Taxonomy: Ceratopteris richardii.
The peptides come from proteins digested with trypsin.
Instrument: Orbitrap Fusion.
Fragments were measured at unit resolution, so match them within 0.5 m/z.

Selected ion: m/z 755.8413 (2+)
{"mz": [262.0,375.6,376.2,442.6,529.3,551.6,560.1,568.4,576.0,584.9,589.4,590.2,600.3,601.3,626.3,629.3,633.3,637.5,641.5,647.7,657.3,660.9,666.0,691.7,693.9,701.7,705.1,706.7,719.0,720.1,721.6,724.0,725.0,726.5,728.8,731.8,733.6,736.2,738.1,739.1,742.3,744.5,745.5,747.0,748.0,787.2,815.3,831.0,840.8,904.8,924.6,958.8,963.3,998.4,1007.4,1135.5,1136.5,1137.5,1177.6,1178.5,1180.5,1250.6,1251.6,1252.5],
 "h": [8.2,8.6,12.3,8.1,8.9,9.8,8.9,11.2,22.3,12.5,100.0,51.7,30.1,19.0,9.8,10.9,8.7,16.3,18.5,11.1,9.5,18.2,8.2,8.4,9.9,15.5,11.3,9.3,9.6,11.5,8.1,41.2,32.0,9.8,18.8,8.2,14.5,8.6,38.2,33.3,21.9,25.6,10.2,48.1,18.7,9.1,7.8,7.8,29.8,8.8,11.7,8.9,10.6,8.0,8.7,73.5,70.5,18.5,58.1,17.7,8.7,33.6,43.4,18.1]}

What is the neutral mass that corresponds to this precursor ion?
Neutral mass = 2 × (m/z − 1.00728) = 1509.668 Da.

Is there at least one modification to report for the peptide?
Yep: oxidation on M1.

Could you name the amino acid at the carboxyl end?
K, lysine.

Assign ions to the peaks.
y2+ (262.0); y5+ (633.3); y7+ (924.6); y9+ (1135.5); y9++ (568.4); y10+ (1250.6); b3+ (376.2); b8+ (1007.4); prec-H2O++ (747.0)

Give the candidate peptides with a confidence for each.
M[+15.9949]IDPNYQELEDK [0.98]

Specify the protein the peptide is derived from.
Pirin-like protein (KP509_05G030000, A0A8T2UPZ2), residues 204 to 215.

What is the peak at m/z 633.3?
What appears at m/z 633.3 is y5+, namely the last 5 residues (ELEDK), charge 1+.

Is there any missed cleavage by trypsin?
No.

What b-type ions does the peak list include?
b3 and b8.